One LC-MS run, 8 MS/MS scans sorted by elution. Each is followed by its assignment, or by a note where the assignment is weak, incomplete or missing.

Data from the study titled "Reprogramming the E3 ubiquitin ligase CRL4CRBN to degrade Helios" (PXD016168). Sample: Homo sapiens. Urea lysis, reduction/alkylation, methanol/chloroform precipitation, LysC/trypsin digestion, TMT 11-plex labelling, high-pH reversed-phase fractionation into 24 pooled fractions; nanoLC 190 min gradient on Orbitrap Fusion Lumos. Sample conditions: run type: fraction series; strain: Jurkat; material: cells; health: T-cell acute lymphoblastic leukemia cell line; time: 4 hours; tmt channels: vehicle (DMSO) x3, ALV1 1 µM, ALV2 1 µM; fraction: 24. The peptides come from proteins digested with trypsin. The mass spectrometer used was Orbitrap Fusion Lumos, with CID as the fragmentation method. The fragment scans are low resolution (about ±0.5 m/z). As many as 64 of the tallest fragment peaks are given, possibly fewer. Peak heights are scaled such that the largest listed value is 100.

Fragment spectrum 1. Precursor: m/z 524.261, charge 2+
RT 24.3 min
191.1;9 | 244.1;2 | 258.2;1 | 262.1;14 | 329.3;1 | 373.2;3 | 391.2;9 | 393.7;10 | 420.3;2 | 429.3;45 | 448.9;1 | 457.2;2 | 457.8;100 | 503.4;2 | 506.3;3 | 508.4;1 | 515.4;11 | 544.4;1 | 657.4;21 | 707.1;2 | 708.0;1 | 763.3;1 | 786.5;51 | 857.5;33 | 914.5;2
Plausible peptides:
- [+229.1629]-AQDIEAGD, confident
Annotation:
mz,ion
191.1,y_2
262.1,y_3
373.2,y_4-H2O
391.2,y_4
429.3,b_2
515.4,prec-H2O²⁺
544.4,b_3
657.4,b_4
786.5,b_5
857.5,b_6
914.5,b_7

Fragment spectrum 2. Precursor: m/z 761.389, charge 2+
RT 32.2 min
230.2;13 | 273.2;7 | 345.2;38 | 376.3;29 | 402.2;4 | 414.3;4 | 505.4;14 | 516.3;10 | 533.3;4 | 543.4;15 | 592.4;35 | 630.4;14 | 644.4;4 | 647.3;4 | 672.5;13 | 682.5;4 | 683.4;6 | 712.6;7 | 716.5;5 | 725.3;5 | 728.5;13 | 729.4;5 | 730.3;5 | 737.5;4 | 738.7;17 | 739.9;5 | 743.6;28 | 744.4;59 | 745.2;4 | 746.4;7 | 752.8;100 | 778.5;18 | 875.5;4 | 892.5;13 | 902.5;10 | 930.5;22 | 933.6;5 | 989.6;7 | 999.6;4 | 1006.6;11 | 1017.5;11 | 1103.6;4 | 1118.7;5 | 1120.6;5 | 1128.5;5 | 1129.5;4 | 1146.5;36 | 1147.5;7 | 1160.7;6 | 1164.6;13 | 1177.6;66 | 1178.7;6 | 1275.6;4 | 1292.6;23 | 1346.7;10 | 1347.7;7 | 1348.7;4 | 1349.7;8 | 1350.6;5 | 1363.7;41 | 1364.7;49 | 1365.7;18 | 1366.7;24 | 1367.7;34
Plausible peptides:
- [+229.1629]-N[+0.9840]GNNNWSEK[+229.1629], confident
Annotation:
mz,ion
345.2,b_1
376.3,y_1
402.2,b_2
505.4,y_2
516.3,b_3
592.4,y_3
630.4,b_4
716.5,a_5
744.4,b_5
752.8,prec-H2O²⁺
778.5,y_4
875.5,y_5-NH3
892.5,y_5
902.5,a_6
930.5,b_6
999.6,b_7-H2O
1006.6,y_6
1017.5,b_7
1103.6,y_7-NH3
1120.6,y_7
1128.5,b_8-H2O
1146.5,b_8
1147.5,b_8 iso1
1160.7,y_8-NH3
1177.6,y_8
1178.7,y_8 iso1

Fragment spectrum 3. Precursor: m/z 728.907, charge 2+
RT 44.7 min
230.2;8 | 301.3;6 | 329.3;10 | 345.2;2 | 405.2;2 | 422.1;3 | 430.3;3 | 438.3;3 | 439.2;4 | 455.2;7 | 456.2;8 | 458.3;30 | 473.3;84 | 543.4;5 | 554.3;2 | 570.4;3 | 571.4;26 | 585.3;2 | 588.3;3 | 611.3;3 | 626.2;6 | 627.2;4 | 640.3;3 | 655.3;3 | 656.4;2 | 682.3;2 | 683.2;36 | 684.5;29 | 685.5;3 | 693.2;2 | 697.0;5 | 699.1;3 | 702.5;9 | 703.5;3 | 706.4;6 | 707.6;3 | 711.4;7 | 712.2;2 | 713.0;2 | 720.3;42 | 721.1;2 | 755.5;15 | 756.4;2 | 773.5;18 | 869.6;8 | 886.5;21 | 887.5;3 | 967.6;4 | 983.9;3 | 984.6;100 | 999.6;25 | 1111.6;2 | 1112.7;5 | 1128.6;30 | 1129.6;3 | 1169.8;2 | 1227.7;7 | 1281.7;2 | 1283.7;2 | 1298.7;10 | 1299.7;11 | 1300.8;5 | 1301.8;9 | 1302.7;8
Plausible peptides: unassigned

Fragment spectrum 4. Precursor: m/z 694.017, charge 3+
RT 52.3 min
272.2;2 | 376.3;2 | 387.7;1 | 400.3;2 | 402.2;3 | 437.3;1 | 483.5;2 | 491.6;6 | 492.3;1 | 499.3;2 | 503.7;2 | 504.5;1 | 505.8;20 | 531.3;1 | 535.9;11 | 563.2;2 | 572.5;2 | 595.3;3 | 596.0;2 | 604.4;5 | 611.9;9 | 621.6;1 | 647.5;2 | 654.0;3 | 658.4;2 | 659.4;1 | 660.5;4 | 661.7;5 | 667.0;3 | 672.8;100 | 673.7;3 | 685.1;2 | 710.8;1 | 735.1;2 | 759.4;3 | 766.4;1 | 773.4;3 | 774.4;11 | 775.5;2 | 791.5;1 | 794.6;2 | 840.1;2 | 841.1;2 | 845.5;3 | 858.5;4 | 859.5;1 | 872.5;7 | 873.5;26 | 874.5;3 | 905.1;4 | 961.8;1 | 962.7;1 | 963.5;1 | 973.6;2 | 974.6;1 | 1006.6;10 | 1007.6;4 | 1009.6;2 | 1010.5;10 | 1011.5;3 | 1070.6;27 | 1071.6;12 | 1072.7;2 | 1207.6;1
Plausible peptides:
- [+229.1629]-GDQ[+0.9840]ENVHPDVM[+15.9949]LVQPR, probable
- [+229.1629]-GDQEN[+0.9840]VHPDVM[+15.9949]LVQPR, unlikely
These differ only in where the modification sits.
Annotation (best match):
mz,ion
402.2,b_2
505.8,b_7²⁺
535.9,y_9²⁺
604.4,y_10²⁺
611.9,b_9²⁺
654.0,y_11²⁺
660.5,b_4
759.4,y_6
774.4,b_5
775.5,b_5 iso1
840.1,y_14²⁺
845.5,a_6
858.5,y_7
859.5,y_7 iso1
873.5,b_6
874.5,b_6 iso1
905.1,b_14²⁺
973.6,y_8
974.6,y_8 iso1
1010.5,b_7
1011.5,b_7 iso1
1070.6,y_9
1071.6,y_9 iso1
1207.6,y_10

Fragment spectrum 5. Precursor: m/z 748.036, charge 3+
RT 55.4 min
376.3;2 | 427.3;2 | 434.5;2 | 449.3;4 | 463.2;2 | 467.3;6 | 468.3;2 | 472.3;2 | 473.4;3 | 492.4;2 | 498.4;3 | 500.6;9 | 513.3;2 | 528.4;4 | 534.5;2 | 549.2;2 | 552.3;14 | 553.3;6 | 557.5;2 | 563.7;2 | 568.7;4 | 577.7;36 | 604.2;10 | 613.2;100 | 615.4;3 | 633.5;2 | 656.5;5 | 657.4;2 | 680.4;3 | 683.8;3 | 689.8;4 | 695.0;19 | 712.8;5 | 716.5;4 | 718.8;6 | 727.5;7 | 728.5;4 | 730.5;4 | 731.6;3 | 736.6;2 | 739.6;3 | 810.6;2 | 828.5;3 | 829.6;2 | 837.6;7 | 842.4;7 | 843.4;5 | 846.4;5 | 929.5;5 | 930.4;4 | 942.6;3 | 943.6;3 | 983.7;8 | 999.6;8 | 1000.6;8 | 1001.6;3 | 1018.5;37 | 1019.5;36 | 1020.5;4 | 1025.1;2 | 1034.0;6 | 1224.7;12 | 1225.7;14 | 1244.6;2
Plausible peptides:
- [+229.1629]-QAQVATGGGPGAPPGSQPDYSA, probable
Annotation:
mz,ion
500.6,b_9²⁺
552.3,y_5
553.3,y_5 iso1
557.5,b_3
577.7,b_11²⁺
613.2,b_12²⁺
656.5,b_4
657.4,b_4 iso1
680.4,y_6
727.5,b_5
728.5,b_5 iso1
810.6,b_6-H2O
828.5,b_6
829.6,b_6 iso1
942.6,b_8
999.6,b_9
1000.6,y_10-H2O
1018.5,y_10
1224.7,b_12
1225.7,y_13-H2O

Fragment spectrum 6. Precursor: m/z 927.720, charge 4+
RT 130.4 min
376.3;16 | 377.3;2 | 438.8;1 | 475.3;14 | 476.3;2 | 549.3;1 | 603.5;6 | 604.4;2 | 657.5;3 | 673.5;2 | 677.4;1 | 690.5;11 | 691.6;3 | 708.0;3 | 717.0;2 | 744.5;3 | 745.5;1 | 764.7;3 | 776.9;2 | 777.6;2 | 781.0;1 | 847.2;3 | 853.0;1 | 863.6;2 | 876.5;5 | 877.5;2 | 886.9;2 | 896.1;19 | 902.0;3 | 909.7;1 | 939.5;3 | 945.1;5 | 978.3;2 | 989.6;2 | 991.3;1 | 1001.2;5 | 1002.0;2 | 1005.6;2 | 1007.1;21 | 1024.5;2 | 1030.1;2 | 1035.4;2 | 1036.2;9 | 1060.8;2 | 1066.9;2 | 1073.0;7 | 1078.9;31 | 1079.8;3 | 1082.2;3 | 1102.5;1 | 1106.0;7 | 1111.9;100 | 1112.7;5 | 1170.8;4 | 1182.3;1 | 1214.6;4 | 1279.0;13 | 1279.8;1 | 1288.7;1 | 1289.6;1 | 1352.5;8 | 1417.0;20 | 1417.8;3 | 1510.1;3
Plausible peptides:
- [+229.1629]-QSIVSPSSTTQSLGQSHNSPSSEFEWSQVK[+229.1629], confident
Annotation:
mz,ion
376.3,y_1
377.3,y_1 iso1
475.3,y_2
476.3,y_2 iso1
603.5,y_3
604.4,y_3 iso1
657.5,b_4
690.5,y_4
691.6,y_4 iso1
744.5,b_5
745.5,b_5 iso1
776.9,y_11²⁺
876.5,y_5
877.5,y_5 iso1
1005.6,y_6
1073.0,y_17-H2O²⁺
1078.9,b_19²⁺
1082.2,y_17²⁺
1111.9,y_29-H2O³⁺ or b_29³⁺
1170.8,b_21²⁺
1279.0,b_23²⁺
1352.5,b_24²⁺
1417.0,b_25²⁺

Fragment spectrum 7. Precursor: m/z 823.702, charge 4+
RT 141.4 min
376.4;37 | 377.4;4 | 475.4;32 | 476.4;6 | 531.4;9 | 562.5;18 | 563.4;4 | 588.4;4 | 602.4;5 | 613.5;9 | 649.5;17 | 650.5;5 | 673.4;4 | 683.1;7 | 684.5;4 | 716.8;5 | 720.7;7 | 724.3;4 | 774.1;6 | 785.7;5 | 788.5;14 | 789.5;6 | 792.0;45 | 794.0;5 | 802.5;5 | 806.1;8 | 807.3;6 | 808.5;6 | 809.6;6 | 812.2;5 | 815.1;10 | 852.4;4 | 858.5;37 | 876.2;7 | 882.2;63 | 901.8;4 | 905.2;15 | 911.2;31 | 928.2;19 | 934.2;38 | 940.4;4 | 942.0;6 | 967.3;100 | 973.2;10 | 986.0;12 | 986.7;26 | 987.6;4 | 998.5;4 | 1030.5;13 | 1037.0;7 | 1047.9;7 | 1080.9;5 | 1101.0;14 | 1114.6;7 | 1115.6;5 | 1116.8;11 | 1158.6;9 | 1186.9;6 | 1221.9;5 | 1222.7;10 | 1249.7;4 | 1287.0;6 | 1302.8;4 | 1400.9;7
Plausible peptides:
- [+229.1629]-LENTTPTQPLTPLHVVTQN[+0.9840]GAEASSVK[+229.1629], likely
- [+229.1629]-LENTTPTQPLTPLHVVTQ[+0.9840]NGAEASSVK[+229.1629], unlikely
These differ only in where the modification sits.
Annotation (best match):
mz,ion
376.4,y_1
377.4,y_1 iso1
475.4,y_2
476.4,y_2 iso1
562.5,y_3
563.4,y_3 iso1
649.5,y_4
650.5,y_4 iso1
720.7,y_5
788.5,b_5
789.5,b_5 iso1
934.2,y_16²⁺
986.0,b_16²⁺
986.7,b_7
987.6,b_7 iso1
1101.0,b_18²⁺
1114.6,b_8
1115.6,b_8 iso1
1158.6,b_19²⁺
1186.9,b_20²⁺

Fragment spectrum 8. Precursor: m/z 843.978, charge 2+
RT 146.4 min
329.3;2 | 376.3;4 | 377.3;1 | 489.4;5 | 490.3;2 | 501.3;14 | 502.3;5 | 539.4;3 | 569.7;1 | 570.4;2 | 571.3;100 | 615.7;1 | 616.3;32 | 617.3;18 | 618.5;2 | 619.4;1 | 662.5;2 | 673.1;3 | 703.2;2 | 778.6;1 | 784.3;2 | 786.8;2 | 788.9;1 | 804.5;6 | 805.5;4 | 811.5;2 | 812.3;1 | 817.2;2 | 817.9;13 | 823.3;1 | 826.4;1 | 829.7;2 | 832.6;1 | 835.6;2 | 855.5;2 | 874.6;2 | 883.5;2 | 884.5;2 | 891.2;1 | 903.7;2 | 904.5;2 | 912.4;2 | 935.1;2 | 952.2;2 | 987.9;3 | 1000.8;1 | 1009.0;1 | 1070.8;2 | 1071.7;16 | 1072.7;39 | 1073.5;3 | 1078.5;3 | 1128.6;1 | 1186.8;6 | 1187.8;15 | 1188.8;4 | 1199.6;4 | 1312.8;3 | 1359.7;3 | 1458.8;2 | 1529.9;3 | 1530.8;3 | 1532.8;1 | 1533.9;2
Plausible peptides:
- [+229.1629]-VGDDPAVWQ[+0.9840]LK[+229.1629], probable
Annotation:
mz,ion
376.3,y_1
377.3,y_1 iso1
489.4,y_2
490.3,y_2 iso1
501.3,b_3
502.3,b_3 iso1
616.3,b_4
618.5,y_3
784.3,b_6
804.5,y_4
883.5,b_7
1071.7,y_7
1186.8,y_8